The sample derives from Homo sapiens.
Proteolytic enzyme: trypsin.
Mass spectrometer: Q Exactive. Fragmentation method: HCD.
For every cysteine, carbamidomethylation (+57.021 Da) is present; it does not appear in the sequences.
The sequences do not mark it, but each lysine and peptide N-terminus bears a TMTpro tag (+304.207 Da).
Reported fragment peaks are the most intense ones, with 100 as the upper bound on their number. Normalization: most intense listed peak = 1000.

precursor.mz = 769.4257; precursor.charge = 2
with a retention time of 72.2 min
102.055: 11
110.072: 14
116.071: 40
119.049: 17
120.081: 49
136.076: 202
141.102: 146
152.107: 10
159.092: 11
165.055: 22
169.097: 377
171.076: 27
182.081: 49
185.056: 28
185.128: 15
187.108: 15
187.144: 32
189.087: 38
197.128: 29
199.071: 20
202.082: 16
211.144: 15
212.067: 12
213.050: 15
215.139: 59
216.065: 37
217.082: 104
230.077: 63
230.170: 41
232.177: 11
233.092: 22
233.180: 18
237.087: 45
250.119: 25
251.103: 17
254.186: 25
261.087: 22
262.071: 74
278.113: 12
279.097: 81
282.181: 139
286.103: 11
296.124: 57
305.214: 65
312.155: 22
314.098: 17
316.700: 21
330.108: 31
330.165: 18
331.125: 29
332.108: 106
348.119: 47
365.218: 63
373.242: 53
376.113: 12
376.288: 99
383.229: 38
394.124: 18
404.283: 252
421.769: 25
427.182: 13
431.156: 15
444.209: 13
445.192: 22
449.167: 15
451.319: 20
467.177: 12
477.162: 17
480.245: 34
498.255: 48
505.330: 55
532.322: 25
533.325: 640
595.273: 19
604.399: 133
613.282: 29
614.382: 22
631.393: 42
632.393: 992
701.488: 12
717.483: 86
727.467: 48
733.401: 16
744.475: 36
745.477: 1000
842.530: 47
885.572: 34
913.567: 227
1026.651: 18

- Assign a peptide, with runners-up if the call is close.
  VEVLPALTDNY
How sure: 99%
Close rivals: none found

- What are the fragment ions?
  102.06 is imm. E | 136.08 is imm. Y | 141.10 is int. PA-CO | 169.10 is int. PA | 182.08 is y1 | 185.13 is int. AL | 187.14 is int. LT-CO | 189.09 is int. TD-CO | 197.13 is int. LT-H2O | 199.07 is int. TD-H2O | 202.08 is int. DN-CO | 211.14 is int. LP | 215.14 is int. LT | 217.08 is int. TD | 230.08 is int. DN | 278.11 is y2-H2O | 279.10 is y2-NH3 | 282.18 is int. LPA | 296.12 is y2 | 305.21 is intact tag | 312.16 is int. LTD-H2O | 330.17 is int. LTD | 331.13 is int. TDN | 376.29 is a1 | 383.23 is int. PALT | 394.12 is y3-NH3 | 404.28 is b1 | 444.21 is int. LTDN | 498.26 is int. PALTD | 505.33 is a2 | 533.33 is b2 | 604.40 is a3 | 614.38 is b3-H2O | 632.39 is b3 | 717.48 is a4 | 727.47 is b4-H2O | 745.48 is b4 | 842.53 is b5 | 885.57 is a6 | 913.57 is b6 | 1026.65 is b7

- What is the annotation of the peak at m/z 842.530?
  At m/z 842.530: b5, corresponding to the first 5 residues (VEVLP), charge 1+.

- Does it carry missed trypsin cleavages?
  The peptide contains none.

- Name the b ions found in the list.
  b1, b2, b3, b4, b5, b6 and b7.

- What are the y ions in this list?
  y1 and y2.